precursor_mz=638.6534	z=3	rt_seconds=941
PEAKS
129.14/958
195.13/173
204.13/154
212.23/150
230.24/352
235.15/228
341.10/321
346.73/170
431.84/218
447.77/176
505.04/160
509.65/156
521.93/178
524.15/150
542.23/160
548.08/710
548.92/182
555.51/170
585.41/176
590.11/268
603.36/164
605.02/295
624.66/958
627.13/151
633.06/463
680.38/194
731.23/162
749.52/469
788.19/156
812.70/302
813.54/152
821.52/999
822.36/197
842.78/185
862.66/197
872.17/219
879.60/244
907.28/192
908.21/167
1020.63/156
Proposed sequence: [Carbamyl]-TKPHC[Carbamidomethyl]NIGTIGHVDHGK
ID confidence: medium
Alternative assignments: TK[Carbamyl]PHC[Carbamidomethyl]NIGTIGHVDHGK (very low)
Assignments (best match): 129.14 = y1-H2O+ | 204.13 = y2+ | 341.10 = y3+ or y10+++ | 346.73 = y6++ | 431.84 = y8++ | 447.77 = b7++ | 548.08 = y15+++ | 555.51 = y5+ | 624.66 = y12++ | 633.06 = p-H2O+++ | 680.38 = b12++ | 749.52 = y7+ | 812.70 = y15-H2O++ | 821.52 = y15++ | 862.66 = y8+ | 1020.63 = y10+

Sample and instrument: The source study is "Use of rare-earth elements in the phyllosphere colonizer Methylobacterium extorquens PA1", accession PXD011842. Source organism: Methylorubrum extorquens PA1. Sample conditions: strain: PA1; material: bacterial cells. Digestion of the proteins employed trypsin. Setup: Orbitrap Fusion, HCD. Expect fragment mass errors of up to 0.5 m/z.